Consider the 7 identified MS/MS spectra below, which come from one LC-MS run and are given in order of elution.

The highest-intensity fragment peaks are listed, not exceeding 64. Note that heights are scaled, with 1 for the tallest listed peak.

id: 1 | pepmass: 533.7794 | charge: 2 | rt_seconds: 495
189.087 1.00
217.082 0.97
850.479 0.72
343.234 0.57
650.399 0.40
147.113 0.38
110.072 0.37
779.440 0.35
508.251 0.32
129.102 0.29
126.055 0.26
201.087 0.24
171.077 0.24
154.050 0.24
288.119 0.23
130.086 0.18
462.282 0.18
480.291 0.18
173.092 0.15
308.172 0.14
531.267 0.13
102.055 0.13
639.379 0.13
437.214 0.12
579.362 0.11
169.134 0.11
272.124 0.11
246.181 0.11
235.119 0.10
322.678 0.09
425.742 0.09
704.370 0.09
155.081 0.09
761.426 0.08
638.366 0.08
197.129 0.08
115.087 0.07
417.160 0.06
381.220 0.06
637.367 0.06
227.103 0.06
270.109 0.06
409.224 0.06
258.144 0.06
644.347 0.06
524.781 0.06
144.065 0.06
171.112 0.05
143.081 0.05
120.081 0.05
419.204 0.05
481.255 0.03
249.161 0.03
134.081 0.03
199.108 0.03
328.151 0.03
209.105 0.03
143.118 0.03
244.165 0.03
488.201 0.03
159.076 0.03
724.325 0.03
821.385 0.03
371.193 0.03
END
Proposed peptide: SEAEAVHPVK
Certainty: 99%
Could also be: none close
Ions assigned:
102.06  immonium E
110.07  immonium H
129.10  y1-H2O
130.09  y1-NH3
143.12  internal-AV-CO
147.11  y1
169.13  internal-PV-CO
171.11  internal-AV
173.09  internal-EA-CO
189.09  a2
197.13  internal-PV
201.09  internal-EA
217.08  b2
235.12  internal-HP
246.18  y2
270.11  b3-H2O
272.12  internal-AEA
288.12  b3
308.17  internal-AVH
343.23  y3
371.19  internal-AEAV
381.22  y7-H2O^2+
417.16  b4
425.74  y8^2+
437.21  internal-EAVH
462.28  y4-H2O
480.29  y4
481.26  y9-H2O^2+
488.20  b5
579.36  y5
650.40  y6
724.33  b7
761.43  y7-H2O
779.44  y7
821.39  b8
850.48  y8

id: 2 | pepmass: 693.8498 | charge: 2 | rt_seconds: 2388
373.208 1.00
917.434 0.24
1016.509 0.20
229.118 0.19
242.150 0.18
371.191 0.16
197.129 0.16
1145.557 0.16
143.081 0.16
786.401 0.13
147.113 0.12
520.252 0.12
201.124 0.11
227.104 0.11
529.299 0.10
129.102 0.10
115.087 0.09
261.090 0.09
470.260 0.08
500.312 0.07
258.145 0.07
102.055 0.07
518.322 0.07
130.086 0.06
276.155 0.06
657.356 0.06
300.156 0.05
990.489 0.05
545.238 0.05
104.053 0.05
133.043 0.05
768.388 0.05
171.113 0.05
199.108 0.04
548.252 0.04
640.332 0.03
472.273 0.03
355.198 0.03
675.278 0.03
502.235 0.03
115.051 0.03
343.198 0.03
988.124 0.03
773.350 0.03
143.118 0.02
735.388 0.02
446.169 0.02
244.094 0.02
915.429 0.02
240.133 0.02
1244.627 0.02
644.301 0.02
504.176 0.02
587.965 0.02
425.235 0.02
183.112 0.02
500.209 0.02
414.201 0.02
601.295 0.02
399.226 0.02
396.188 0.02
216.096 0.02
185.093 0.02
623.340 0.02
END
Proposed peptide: AAVEVMEQGVPEK
Certainty: 99%
Could also be: none close
Ions assigned:
102.06  immonium E
104.05  immonium M
115.09  a2
129.10  y1-H2O
130.09  y1-NH3
143.08  b2
143.12  internal-AV-CO
147.11  y1
171.11  internal-AV
197.13  internal-VP
199.11  internal-PE-CO
201.12  internal-VE-CO
227.10  internal-PE
229.12  internal-VE
242.15  b3
258.15  y2-H2O
261.09  internal-ME
276.16  y2
300.16  internal-AVE
343.20  a4
355.20  y3-H2O
371.19  b4
373.21  y3
399.23  internal-AVEV
414.20  internal-EQGV
446.17  internal-MEQG
470.26  b5
472.27  y4
529.30  y5
601.30  b6
640.33  y6-NH3
657.36  y6
768.39  y7-H2O
786.40  y7
915.43  b9
917.43  y8
1016.51  y9
1145.56  y10
1244.63  y11

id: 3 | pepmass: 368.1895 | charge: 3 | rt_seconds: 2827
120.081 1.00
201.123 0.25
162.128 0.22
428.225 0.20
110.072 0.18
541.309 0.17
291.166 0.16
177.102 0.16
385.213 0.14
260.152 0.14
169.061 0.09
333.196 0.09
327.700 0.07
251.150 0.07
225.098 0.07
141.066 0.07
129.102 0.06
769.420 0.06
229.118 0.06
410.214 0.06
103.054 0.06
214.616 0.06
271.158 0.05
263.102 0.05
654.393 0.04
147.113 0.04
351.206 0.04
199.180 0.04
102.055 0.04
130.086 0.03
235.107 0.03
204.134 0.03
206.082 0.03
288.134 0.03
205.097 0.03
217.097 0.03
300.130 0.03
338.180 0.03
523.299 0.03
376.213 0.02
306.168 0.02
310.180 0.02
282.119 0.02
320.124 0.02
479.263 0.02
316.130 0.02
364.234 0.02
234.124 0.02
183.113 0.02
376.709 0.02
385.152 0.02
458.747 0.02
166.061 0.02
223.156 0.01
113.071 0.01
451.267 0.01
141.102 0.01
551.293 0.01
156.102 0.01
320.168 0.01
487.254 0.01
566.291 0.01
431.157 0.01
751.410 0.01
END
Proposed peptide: EGFDLLHSGK
Certainty: 99%
Could also be: none close
Ions assigned:
102.06  a1
110.07  immonium H
120.08  immonium F
129.10  y1-H2O
130.09  y1-NH3
147.11  y1
169.06  b2-H2O
177.10  internal-GF-CO
201.12  internal-DL-CO
204.13  y2
205.10  internal-GF
214.62  y4^2+
223.16  internal-LH-CO
225.10  internal-HS
229.12  internal-DL
235.11  internal-FD-CO
251.15  internal-LH
263.10  internal-FD
271.16  y5^2+
282.12  internal-HSG
291.17  y3
306.17  y8^3+
316.13  b3-H2O
320.12  internal-GFD
327.70  y6^2+
338.18  internal-LHS
364.23  internal-LLH
376.21  y7-H2O^2+
385.21  y7^2+
410.21  y4-H2O
428.23  y4
431.16  b4-H2O
451.27  internal-LLHS
458.75  y8^2+
479.26  internal-DLLH
487.25  y9^2+
523.30  y5-H2O
541.31  y5
654.39  y6
751.41  y7-H2O
769.42  y7

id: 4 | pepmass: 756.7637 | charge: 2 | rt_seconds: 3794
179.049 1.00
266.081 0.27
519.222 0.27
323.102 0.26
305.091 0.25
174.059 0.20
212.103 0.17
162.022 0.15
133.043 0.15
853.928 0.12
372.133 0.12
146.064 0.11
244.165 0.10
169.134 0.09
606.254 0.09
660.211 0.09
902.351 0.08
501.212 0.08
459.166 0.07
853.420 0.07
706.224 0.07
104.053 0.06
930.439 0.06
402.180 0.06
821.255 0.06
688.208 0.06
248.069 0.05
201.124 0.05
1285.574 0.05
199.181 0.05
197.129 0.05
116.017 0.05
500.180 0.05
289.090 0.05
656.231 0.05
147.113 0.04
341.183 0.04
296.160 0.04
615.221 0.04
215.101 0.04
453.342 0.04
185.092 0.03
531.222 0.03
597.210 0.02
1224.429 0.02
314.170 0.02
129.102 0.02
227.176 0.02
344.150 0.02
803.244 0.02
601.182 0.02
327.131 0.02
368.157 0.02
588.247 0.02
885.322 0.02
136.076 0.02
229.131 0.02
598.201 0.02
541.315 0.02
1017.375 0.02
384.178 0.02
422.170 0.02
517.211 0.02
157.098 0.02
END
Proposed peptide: (+42.01)-MDPNC(+57.02)SC(+57.02)SPVGSC(+57.02)
Certainty: 99%
Could also be: none close
Ions assigned:
104.05  immonium M
129.10  internal-VG-CO
133.04  immonium C(cam)
146.06  a1
157.10  internal-VG
169.13  internal-PV-CO
174.06  b1
179.05  y1
185.09  internal-SP
197.13  internal-PV
212.10  internal-PN
248.07  y2-H2O
266.08  y2
305.09  y3-H2O
323.10  y3
327.13  internal-DPN
341.18  internal-SPVG
372.13  internal-PNC(+57.02)
422.17  y4
459.17  internal-PNC(+57.02)S
500.18  b4
501.21  y5-H2O
519.22  y5
588.25  y6-H2O
606.25  y6
660.21  b5
706.22  internal-PNC(+57.02)SC(+57.02)S

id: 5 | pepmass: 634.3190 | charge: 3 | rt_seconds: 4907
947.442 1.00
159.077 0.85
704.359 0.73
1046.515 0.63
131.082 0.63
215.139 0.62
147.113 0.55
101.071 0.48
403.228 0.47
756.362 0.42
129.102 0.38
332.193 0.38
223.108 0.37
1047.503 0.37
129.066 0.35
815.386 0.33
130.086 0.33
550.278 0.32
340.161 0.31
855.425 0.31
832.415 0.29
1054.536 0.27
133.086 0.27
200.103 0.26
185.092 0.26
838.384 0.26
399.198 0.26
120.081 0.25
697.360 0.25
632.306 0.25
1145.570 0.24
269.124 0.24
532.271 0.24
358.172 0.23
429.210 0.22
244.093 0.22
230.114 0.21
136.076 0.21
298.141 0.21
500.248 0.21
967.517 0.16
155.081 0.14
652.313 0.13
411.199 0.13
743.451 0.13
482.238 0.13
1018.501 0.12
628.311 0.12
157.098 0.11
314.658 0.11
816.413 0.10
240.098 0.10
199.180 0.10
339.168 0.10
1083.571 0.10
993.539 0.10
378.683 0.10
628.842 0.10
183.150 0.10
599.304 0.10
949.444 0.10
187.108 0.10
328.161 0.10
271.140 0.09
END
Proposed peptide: SAAGAAAQQVVDQATEAGQK
Certainty: 99%
Could also be: none close
Ions assigned:
101.07  immonium Q
129.07  internal-AG
129.10  y1-H2O
130.09  y1-NH3
131.08  a2
147.11  y1
159.08  b2
200.10  internal-AQ
230.11  b3
244.09  internal-DQ
269.12  b4-H2O
271.14  internal-AAQ
328.16  internal-AQQ
332.19  y3
340.16  b5-H2O
358.17  b5
399.20  internal-AAQQ
403.23  y4
411.20  b6-H2O
429.21  b6
482.24  b7-H2O
500.25  b7
532.27  y5
628.31  b8
704.36  y7
756.36  b9
815.39  y8-NH3
832.42  y8
855.43  b10
947.44  y9
1046.52  y10
1145.57  y11

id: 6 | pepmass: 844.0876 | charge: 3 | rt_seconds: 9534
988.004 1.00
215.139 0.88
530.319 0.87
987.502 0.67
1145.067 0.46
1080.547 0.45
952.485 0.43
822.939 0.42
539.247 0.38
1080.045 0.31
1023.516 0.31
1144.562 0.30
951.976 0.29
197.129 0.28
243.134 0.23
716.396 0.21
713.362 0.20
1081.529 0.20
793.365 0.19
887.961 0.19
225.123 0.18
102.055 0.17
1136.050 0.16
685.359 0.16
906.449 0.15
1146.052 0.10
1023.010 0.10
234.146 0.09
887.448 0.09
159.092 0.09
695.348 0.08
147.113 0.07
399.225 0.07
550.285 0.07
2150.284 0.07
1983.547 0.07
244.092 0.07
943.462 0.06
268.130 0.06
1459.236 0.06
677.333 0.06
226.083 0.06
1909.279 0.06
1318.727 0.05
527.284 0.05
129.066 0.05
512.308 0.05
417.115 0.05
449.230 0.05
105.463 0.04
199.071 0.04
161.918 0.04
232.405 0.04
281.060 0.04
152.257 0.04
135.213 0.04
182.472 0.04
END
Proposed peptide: Q(+0.98)IENAAEEPRVLC(+57.02)IIQDTTNSK
Certainty: 98%
Could also be: none close
Ions assigned:
102.06  a1
147.11  y1
215.14  a2
225.12  y4^2+
226.08  internal-EN-H2O
234.15  y2
243.13  b2
244.09  internal-EN
449.23  y4
539.25  b5-H2O
550.29  y5
793.37  y7
822.94  y14^2+
887.45  y15^2+
906.45  y8
943.46  y16-NH3^2+
951.98  y16^2+
952.49  y16^2+ isotope
987.50  y17^2+
988.00  y17^2+ isotope
1023.01  y18^2+
1080.05  y19^2+
1080.55  y19^2+ isotope
1136.05  y20-NH3^2+
1144.56  y20^2+
1145.07  y20^2+ isotope

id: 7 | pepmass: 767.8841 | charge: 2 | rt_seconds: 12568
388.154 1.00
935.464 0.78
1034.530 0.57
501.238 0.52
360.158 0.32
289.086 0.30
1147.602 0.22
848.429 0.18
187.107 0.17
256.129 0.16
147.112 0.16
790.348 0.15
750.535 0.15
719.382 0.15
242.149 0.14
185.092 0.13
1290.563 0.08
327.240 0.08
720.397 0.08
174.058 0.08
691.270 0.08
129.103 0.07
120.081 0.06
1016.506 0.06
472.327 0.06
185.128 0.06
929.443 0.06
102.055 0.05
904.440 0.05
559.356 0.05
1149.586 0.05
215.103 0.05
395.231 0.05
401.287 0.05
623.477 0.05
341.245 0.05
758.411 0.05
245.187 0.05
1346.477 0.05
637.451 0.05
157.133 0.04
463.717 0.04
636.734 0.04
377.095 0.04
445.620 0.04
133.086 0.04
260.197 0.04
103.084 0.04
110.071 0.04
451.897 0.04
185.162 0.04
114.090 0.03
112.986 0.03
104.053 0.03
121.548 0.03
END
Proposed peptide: (+42.01)-MDVLVSEC(+57.02)SARLL
Certainty: 99%
Could also be: none close
Ions assigned:
102.06  immonium E
104.05  immonium M
114.09  y1-H2O
174.06  b1
187.11  internal-VS
215.10  internal-DV
245.19  y2
289.09  b2
360.16  a3
388.15  b3
401.29  y3
472.33  y4
501.24  b4
559.36  y5
719.38  y6
848.43  y7
935.46  y8
1034.53  y9

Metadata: Sample species: Homo sapiens. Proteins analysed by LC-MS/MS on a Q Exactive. Fragmentation = HCD.